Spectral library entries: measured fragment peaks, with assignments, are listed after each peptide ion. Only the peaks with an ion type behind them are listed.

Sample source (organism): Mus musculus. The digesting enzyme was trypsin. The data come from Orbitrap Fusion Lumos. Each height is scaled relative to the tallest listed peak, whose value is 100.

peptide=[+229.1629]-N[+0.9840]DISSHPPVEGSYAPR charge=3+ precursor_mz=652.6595
#1 [110.071 34] immonium H
#2 [136.075 3] immonium Y
#3 [167.118 2] int PP-CO
#4 [169.133 17] int PV-CO
#5 [175.119 5] y1
#6 [195.113 4] int PP
#7 [197.128 8] int PV
#8 [230.170 20] intact tag
#9 [235.119 3] int HP
#10 [255.145 15] y2-NH3
#11 [272.171 6] y2
#12 [294.181 5] int PPV
#13 [326.171 5] int PVE
#14 [326.182 2] y3-NH3
#15 [343.209 3] y3
#16 [345.197 29] b1
#17 [383.192 2] int PVEG
#18 [423.224 4] int PPVE
#19 [442.719 5] b6 2+
#20 [460.224 26] b2
#21 [470.224 2] int PVEGS
#22 [506.272 4] y4
#23 [545.314 3] a3
#24 [573.308 10] b3
#25 [593.304 4] y5
#26 [632.345 4] a4
#27 [642.329 11] b4-H2O
#28 [650.325 31] y6
#29 [660.340 25] b4
#30 [719.377 24] a5
#31 [729.361 35] b5-H2O
#32 [747.372 53] b5
#33 [761.358 5] y7-H2O
#34 [779.368 46] y7
#35 [856.435 35] a6
#36 [866.420 13] b6-H2O
#37 [878.436 28] y8
#38 [884.430 18] b6
#39 [957.477 3] y9-H2O
#40 [975.488 100] y9
#41 [1054.532 3] y10-H2O
#42 [1072.541 91] y10
Assignment confidence: firm, 99%

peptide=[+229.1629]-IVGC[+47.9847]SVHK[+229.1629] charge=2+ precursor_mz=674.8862
#1 [110.071 2] immonium H
#2 [230.170 72] intact tag
#3 [315.259 30] a1
#4 [324.166 1] int SVH
#5 [343.254 53] b1
#6 [376.275 73] y1
#7 [414.327 6] a2
#8 [442.322 35] b2
#9 [495.324 3] y2-H2O
#10 [499.344 35] b3
#11 [513.334 100] y2
#12 [612.403 26] y3
#13 [650.336 4] b4
#14 [681.423 4] y4-H2O
#15 [699.434 66] y4
#16 [719.359 6] b5-H2O
#17 [737.370 2] b5
#18 [818.424 3] b6-H2O
#19 [850.430 3] y5
#20 [907.447 2] y6
#21 [1006.518 3] y7
Assignment confidence: good, 90%

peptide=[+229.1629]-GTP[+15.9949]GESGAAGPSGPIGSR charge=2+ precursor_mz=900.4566
#1 [155.081 11] int GP
#2 [175.119 26] y1
#3 [185.092 35] int PS
#4 [230.170 72] intact tag
#5 [242.113 8] int GPS
#6 [259.197 14] a1
#7 [272.124 7] int TP[+15.9949]G
#8 [287.191 41] b1
#9 [300.119 8] int P[+15.9949]GE
#10 [302.146 12] y3-NH3
#11 [319.173 10] y3
#12 [360.244 77] a2
#13 [388.239 65] b2
#14 [512.283 9] y5-NH3
#15 [529.309 14] y5
#16 [558.308 8] b4
#17 [569.304 15] y6-NH3
#18 [586.330 19] y6
#19 [659.356 11] a5
#20 [687.350 16] b5
#21 [753.387 11] y8-NH3
#22 [770.417 15] y8
#23 [774.383 9] b6
#24 [810.409 11] y9-NH3
#25 [827.438 17] y9
#26 [831.405 13] b7
#27 [874.446 9] a8
#28 [891.451 53] precursor-H2O 2+
#29 [898.474 11] y10
#30 [902.442 29] b8
#31 [945.482 10] a9
#32 [969.511 8] y11
#33 [973.478 22] b9
#34 [1026.533 12] y12
#35 [1030.500 24] b10
#36 [1113.563 31] y13
#37 [1214.583 12] b12
#38 [1271.606 17] b13
#39 [1299.625 8] y15
#40 [1394.658 11] y16-H2O
#41 [1412.674 100] y16
#42 [1513.721 11] y17
Assignment confidence: good, 90%